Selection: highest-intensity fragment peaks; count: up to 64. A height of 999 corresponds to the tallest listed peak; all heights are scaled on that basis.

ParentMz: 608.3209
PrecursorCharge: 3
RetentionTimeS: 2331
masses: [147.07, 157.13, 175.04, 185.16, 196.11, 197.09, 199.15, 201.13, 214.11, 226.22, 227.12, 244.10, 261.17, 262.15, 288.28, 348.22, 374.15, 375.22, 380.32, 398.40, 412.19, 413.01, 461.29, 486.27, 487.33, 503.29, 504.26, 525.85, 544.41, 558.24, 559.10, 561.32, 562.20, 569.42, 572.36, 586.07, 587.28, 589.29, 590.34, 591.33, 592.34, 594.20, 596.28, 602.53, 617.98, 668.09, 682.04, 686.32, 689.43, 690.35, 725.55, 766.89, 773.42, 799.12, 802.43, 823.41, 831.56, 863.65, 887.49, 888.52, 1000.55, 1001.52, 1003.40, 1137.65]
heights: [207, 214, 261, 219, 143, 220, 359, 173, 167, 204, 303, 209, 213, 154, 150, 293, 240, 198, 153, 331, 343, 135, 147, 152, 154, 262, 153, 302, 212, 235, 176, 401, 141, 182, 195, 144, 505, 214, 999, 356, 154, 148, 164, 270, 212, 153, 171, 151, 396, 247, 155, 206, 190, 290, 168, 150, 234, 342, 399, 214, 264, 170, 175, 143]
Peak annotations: 147.07 = y1; 261.17 = y2; 348.22 = y3; 461.29 = y4; 589.29 = y5; 773.42 = y7; 887.49 = y8; 1000.55 = y9; 1137.65 = y10; 569.42 = y10^2; 725.55 = y13^2; 799.12 = y14^2; 863.65 = y15^2; 227.12 = b2; 374.15 = b3; 487.33 = b4; 686.32 = b6; 823.41 = b7; 412.19 = b7^2; 525.85 = b9^2; 561.32 = b10^2; 617.98 = b11^2; 682.04 = b12^2; 199.15 = a2; 587.28 = a5; 244.10 = y2-NH3 or b4^2; 602.53 = p-H2O^3; 888.52 = y8+i; 1001.52 = y9+i
Top candidate: PEM(ox)LQAHINALQISNK
Match confidence: 98%
Modified residues: oxidation on M3
Error: +0.1 ppm
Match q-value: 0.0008
Protein: Nebulin (NEB, P20929)
Taxon: Homo sapiens
Measured neutral mass: 1821.941 Da
Order taken from the database: Q5-A6

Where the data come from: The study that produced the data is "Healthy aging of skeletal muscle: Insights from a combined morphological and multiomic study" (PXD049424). Sample species: Homo sapiens. Label-free proteomic profiling of healthy human skeletal muscle biopsies from two groups, to describe molecular differences in muscle under physiological conditions. The proteomes of the two groups were compared as part of a combined morphological, transcriptomic and proteomic study. Experimental condition: material: skeletal muscle biopsy; clinical group: healthy (no neuromuscular disorder); extract: whole tissue protein lysate, tryptic digest. Proteins were subjected to digestion with trypsin. Spectra from Orbitrap Fusion Lumos, fragmentation method HCD. MS2 resolution: low (0.5 m/z tolerance).